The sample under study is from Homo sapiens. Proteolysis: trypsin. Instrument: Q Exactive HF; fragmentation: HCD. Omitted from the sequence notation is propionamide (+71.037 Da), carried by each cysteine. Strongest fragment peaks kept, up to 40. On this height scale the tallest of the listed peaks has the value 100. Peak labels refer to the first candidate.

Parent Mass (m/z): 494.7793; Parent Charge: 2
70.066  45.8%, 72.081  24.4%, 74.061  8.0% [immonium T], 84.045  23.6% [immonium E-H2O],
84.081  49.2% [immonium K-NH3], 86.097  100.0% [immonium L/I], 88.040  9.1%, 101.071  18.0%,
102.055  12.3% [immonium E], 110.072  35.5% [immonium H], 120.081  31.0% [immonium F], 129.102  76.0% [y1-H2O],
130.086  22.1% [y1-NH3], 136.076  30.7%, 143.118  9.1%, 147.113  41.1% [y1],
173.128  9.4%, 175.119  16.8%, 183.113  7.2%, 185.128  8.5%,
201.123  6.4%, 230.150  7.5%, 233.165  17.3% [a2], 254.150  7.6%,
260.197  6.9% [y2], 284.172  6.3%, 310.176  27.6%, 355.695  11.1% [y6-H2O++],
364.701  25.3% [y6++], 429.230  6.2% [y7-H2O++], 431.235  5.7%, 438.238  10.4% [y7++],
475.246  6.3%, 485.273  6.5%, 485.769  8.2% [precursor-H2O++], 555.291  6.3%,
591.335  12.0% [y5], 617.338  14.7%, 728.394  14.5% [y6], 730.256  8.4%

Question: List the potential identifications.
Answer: LFHTETLK (confidence 0.99)

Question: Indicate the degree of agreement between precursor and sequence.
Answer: Referenced to the computed m/z of 494.7767, the error is +5.2 ppm.

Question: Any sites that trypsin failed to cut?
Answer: No missed cleavages.